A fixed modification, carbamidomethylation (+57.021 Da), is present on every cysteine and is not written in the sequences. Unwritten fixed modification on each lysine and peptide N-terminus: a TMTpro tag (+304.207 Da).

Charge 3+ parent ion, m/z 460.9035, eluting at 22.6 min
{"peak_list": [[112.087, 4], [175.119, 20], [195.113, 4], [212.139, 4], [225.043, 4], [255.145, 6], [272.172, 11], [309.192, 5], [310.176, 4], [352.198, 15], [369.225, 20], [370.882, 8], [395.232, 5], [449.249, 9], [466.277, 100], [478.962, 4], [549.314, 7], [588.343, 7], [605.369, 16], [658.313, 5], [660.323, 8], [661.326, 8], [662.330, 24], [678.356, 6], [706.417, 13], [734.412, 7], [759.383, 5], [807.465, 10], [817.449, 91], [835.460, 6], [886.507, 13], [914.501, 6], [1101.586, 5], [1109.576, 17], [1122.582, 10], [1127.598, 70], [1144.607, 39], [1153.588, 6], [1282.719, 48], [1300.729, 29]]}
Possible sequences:
* SGRET(ph)PPPR (0.99)
Modifications: phosphorylation on T5
Elemental formula: C49[13C]7H95N16[15N]2O20P
Precursor error: +0.3 ppm
Matched intensity: 50%
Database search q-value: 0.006
Order taken from the database: S1-R3
Fragment matches:
y4: 466.277
b5-H3PO4: 817.449
y1: 175.119
y3: 369.225
b3: 605.369
y3-NH3: 352.198
a4: 706.417
y2: 272.172
y4-NH3: 449.249
b4: 734.412
y5-H3PO4: 549.314
b3-NH3: 588.343
b6-H3PO4: 914.501
y6-H3PO4: 678.356
y2-NH3: 255.145
R-NH3 immonium: 112.087
PP internal: 195.113

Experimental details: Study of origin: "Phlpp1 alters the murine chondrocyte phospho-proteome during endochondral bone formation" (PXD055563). The biological source of the sample is Mus musculus. The sample: material: chondrocytes; extract: phosphopeptide enriched (Fe-NTA); fraction: 07. Protein digestion was performed with trypsin. Instrument | Orbitrap Fusion Lumos.